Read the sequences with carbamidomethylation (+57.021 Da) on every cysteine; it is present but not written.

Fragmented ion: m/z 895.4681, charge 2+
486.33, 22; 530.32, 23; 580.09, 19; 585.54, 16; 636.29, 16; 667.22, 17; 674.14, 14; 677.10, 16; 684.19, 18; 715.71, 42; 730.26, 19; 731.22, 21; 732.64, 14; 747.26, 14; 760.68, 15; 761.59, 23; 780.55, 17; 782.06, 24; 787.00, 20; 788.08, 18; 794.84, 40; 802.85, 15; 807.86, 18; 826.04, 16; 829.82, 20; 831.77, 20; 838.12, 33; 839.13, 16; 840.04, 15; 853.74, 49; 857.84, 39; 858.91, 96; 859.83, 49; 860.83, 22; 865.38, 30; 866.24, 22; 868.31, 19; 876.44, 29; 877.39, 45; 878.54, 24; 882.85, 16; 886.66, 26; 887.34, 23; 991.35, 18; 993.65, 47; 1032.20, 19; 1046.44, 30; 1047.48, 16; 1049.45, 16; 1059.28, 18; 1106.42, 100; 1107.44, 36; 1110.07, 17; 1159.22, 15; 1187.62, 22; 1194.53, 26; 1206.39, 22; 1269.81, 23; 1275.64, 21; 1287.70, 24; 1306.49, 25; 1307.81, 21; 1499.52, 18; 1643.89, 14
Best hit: ILEQTVIEM(ox)NEDLVK (prob. 95%)
Formula: C77H132N18O28S
Explained intensity: 19%
Bond coverage: 5 of 14
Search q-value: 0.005
Protein: Uncharacterized protein (KP509_25G000800, A0A8T2RMC1)
Species: Ceratopteris richardii
Neutral mass: 1788.922 Da
Order taken from the database: I1-Q4, T5-V6, E8-N10, E11-V14
Interpreted peaks: y8 (993.65), y9 (1106.42), y11 (1306.49), b6 (684.19), b10 (1187.62), b14 (1643.89), b6-NH3 (667.22), precursor-H2O²⁺ (886.66), y9 isotope (1107.44)

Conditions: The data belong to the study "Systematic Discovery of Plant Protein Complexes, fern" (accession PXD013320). Organism(s): Ceratopteris richardii. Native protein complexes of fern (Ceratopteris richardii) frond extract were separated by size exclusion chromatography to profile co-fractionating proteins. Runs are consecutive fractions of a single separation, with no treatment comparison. Sample details: run type: fraction series; material: frond extract; extract: native extract, size exclusion chromatography. Digestion protease: trypsin. The instrument in this experiment was Orbitrap Fusion. Expect fragment mass errors of up to 0.5 m/z.